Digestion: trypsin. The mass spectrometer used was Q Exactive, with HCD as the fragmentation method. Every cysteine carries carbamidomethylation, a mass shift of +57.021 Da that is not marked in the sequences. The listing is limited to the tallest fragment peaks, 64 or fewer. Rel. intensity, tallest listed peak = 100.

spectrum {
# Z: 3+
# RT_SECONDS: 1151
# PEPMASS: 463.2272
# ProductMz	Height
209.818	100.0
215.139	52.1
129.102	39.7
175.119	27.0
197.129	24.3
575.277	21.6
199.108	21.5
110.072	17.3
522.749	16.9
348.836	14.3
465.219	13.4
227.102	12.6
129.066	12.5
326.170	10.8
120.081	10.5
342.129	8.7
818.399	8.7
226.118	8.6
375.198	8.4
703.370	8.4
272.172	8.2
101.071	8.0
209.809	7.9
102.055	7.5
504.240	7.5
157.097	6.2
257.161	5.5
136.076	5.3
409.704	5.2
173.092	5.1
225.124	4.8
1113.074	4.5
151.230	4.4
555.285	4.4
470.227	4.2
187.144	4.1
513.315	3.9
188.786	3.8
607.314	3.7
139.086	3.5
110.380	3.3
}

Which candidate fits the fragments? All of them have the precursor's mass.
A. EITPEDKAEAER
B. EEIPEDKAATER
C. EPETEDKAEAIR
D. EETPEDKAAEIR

EITPEDKAEAER, labeled A. Matching b and y ions: 8 for A, 1 for B, 2 for C and 1 for D.

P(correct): 99%
Assigned peaks:
* 215.139 = a2+
* 175.119 = y1+
* 575.277 = y5+
* 522.749 = y9++
* 348.836 = y9+++
* 465.219 = y8-H2O++
* 326.170 = b3-H2O+
* 342.129 = int PED
* 818.399 = y7+
* 375.198 = y3+
* 703.370 = y6+
* 102.055 = a1+
* 504.240 = y4+
* 409.704 = y7++
* 225.124 = b2-H2O+
* 470.227 = int PEDK